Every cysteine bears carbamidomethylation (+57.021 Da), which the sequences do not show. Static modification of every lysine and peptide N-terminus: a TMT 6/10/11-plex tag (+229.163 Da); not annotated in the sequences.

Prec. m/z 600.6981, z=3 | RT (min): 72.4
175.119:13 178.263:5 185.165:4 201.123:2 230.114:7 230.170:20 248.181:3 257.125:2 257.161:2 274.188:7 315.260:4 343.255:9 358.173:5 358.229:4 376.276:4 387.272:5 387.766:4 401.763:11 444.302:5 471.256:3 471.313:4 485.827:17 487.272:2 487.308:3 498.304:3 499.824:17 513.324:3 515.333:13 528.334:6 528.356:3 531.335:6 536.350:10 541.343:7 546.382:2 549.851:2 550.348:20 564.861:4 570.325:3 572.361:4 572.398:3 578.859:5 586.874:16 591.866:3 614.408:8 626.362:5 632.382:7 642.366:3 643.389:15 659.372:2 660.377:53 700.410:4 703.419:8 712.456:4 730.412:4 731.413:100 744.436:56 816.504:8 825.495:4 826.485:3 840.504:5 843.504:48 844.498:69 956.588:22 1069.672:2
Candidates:
#1 ITSEALLVTQQLVR: 99%
PTMs: only the fixed ones
Error: +0.3 ppm
Intensity explained: 73%
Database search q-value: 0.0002
Precursor neutral mass: 1799.072 Da
Order taken from the database: none
Fragment ions:
731.413 → b5
844.498 → b6
744.436 → y6
660.377 → b4
843.504 → y7
956.588 → y8
230.170 → whole tag
643.389 → y5
175.119 → y1
515.333 → y4
343.255 → b1
703.419 → a5
816.504 → a6
632.382 → a4
230.114 → internal TQ
274.188 → y2
531.335 → b3
444.302 → b2
387.272 → y3
358.173 → internal TQQ
626.362 → y5-NH3
825.495 → y7-H2O
315.260 → a1
513.324 → b3-H2O
826.485 → b6-H2O
642.366 → b4-H2O
498.304 → y4-NH3
471.256 → internal TQQL
257.125 → internal QQ
201.123 → internal VT
257.161 → y2-NH3
1069.672 → y9

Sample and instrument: The sample was sourced from Cricetulus griseus. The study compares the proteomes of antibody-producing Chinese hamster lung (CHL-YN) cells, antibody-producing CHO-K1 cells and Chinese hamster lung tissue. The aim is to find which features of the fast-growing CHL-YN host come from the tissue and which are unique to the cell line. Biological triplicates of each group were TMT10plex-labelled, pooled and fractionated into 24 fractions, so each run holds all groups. Sample conditions: tmt channels: CHO-K1-IgG cells, CHL-YN-IgG cells, lung tissue (triplicates); fraction: 12. Digestion enzyme: trypsin. Instrument: Orbitrap Fusion Lumos (fragmentation by HCD).